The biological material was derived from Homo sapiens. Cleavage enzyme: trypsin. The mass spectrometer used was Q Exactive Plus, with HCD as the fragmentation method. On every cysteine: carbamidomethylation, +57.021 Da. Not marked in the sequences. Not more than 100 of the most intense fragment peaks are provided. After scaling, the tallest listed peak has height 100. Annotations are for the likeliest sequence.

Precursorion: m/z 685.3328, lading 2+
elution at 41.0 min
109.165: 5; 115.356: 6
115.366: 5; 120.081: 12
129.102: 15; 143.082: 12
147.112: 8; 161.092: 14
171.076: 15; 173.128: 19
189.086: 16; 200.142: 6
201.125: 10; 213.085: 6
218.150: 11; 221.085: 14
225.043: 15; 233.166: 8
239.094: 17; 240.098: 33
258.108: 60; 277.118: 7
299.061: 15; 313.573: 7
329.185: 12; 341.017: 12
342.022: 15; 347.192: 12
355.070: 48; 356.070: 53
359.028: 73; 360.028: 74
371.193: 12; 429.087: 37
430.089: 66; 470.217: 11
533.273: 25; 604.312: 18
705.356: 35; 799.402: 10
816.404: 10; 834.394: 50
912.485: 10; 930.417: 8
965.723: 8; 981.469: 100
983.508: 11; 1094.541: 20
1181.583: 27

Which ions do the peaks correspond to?
147.112: y1 | 218.150: y2 | 347.192: y3 | 533.273: y4 | 604.312: y5 | 705.356: y6 | 834.394: y7 | 981.469: y8 | 1094.541: y9 | 1181.583: y10 | 189.086: b2 | 129.102: y1-H2O | 201.125: y2-NH3 | 329.185: y3-H2O | 171.076: b2-H2O | 258.108: b3-H2O | 371.193: b4-H2O | 161.092: a2 | 277.118: int(FE) | 120.081: F immonium

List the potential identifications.
#1 STSLFETAWEAK	high